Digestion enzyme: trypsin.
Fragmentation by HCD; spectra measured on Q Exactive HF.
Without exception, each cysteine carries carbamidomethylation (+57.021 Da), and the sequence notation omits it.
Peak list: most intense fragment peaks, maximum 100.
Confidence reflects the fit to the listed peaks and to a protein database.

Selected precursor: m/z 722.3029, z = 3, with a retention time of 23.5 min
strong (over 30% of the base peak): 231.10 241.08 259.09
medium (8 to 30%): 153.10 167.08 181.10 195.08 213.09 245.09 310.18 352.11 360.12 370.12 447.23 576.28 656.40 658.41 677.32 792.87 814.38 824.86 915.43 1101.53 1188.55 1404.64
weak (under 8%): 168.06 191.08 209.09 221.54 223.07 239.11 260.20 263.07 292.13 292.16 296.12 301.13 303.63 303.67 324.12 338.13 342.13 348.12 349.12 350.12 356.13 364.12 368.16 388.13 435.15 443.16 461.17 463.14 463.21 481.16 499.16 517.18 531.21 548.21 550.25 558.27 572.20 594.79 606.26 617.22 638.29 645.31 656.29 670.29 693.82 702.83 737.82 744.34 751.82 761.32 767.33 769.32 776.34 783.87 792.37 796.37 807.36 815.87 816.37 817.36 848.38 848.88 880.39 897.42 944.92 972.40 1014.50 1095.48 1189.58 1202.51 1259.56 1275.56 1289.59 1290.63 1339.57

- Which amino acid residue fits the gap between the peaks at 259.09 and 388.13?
  The difference is 129.04, which corresponds to glutamate (E), residue mass 129.04.

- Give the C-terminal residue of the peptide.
  Residue: lysine (K).

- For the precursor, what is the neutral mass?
  2163.887 Da, calculated as (m/z − 1.00728) × 3.

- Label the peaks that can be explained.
  m/z 310.18: y2
m/z 447.23: y3
m/z 576.28: y4
m/z 677.32: y5
m/z 814.38: y6
m/z 915.43: y7
m/z 1014.50: y8
m/z 1101.53: y9
m/z 1188.55: y10
m/z 594.79: y10 2+
m/z 1289.59: y11
m/z 645.31: y11 2+
m/z 1404.64: y12
m/z 702.83: y12 2+
m/z 776.34: y13 2+
m/z 824.86: y14 2+
m/z 259.09: b2
m/z 388.13: b3
m/z 517.18: b4
m/z 292.16: y2-H2O
m/z 558.27: y4-H2O
m/z 796.37: y6-H2O
m/z 897.42: y7-H2O
m/z 693.82: y12-H2O 2+
m/z 744.34: y13-CH4SO 2+
m/z 767.33: y13-H2O 2+
m/z 792.87: y14-CH4SO 2+
m/z 815.87: y14-H2O 2+
m/z 880.39: y15-H2O 2+
m/z 944.92: y16-H2O 2+
m/z 241.08: b2-H2O
m/z 370.12: b3-H2O
m/z 499.16: b4-H2O
m/z 231.10: a2
m/z 239.11: internal TH
m/z 245.09: internal PM[+15.9949]
m/z 263.07: internal M[+15.9949]D
m/z 301.13: internal HY
m/z 360.12: internal PM[+15.9949]D
m/z 364.12: internal M[+15.9949]DT
m/z 368.16: internal HTE
m/z 461.17: internal PM[+15.9949]DT
m/z 816.37: y14-H2O 2+ isotope

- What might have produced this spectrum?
  EEEEPM[+15.9949]DTSSVTHTEHYK
How sure: firm

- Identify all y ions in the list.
  y2, y3, y4, y5, y6, y7, y8, y9, y10, y11, y12, y13 and y14.

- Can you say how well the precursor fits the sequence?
  Compared with the calculated m/z (722.3040), the error amounts to -1.6 ppm.

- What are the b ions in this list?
  b2, b3 and b4.

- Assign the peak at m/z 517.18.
  The signal at m/z 517.18 is annotated b4: the first 4 residues (EEEE), charge 1+.